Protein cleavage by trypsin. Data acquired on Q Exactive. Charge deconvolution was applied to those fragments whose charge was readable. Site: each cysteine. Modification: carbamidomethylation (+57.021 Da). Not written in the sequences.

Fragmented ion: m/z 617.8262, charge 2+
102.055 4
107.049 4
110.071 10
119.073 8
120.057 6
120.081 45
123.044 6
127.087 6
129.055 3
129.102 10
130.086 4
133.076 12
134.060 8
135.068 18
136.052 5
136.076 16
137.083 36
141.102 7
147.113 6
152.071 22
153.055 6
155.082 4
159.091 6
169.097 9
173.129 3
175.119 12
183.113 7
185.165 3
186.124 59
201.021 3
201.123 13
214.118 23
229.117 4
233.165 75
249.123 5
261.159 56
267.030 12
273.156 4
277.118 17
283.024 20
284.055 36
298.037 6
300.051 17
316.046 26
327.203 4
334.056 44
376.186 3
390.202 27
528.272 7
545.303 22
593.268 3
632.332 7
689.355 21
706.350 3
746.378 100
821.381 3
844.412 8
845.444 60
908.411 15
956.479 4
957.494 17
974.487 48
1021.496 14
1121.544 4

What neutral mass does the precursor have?
Evaluating 2 × (m/z − 1.00728) gives 1233.638 Da.

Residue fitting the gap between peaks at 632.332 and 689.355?
The gap is 57.023, which matches glycine (G), residue mass 57.021.

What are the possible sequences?
1. LFEVGGSPATTR (0.99)

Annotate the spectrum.
102.055 (immonium E) | 120.081 (immonium F) | 141.102 (internal PA-CO) | 169.097 (internal PA) | 175.119 (y1) | 201.123 (internal EV-CO) | 214.118 (internal VGG) | 229.117 (internal EV) | 233.165 (a2) | 249.123 (internal FE-CO) | 261.159 (b2) | 277.118 (internal FE) | 376.186 (internal FEV) | 390.202 (b3) | 545.303 (y5) | 632.332 (y6) | 689.355 (y7) | 746.378 (y8) | 845.444 (y9) | 956.479 (y10-H2O) | 974.487 (y10)

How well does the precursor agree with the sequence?
The error is +2.0 ppm, given a calculated m/z of 617.8250.